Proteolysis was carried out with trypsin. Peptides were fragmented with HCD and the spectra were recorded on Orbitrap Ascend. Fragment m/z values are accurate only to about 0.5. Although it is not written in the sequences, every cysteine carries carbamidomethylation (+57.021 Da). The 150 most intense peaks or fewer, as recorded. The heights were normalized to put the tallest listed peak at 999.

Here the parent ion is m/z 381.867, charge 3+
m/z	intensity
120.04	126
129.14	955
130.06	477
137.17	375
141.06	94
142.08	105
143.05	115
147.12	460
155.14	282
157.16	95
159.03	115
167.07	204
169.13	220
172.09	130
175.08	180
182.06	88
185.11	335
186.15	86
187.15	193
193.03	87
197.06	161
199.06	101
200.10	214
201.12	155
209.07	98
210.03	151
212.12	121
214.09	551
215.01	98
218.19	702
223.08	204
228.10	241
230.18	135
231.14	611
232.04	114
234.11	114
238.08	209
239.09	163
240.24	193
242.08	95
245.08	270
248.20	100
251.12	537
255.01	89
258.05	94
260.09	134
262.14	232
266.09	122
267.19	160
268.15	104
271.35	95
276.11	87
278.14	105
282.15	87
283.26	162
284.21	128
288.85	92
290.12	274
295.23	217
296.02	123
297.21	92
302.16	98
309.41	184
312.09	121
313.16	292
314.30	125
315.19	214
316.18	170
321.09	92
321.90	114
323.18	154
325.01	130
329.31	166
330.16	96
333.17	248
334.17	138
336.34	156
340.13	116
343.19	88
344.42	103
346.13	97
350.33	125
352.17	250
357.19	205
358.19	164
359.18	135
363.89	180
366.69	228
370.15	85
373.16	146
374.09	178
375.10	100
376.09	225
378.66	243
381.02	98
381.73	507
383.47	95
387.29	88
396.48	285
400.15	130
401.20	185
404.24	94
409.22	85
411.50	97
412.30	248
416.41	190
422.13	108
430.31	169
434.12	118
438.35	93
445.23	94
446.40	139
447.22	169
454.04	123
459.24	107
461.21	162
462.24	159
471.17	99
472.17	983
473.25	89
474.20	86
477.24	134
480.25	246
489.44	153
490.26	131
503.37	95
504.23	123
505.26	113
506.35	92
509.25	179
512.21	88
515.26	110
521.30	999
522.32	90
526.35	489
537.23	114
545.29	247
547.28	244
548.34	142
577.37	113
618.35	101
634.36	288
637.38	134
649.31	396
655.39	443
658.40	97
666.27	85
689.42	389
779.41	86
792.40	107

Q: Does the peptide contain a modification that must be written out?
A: Yes, a heavy SILAC label on R9.

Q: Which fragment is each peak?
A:
ion	m/z
y1 +R[+10.0083]	185.11
y2 +Q	313.16
y3 +V	412.30
y4 +N	526.35
y5 +E	655.39
y6 +H	792.40
y7 2+ +T	447.22
b2 +HL	251.12
b3 +T	352.17
b5 +HE	618.35

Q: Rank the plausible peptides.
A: HLTHENVQR[+10.0083] [0.99]

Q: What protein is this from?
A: Splicing factor 3A subunit 3 (SF3A3, Q12874), residues 339 to 347.

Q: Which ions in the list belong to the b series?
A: b2, b3 and b5.

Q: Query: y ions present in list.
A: y1, y2, y3, y4, y5, y6 and y7.

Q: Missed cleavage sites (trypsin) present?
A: Missed sites: 0.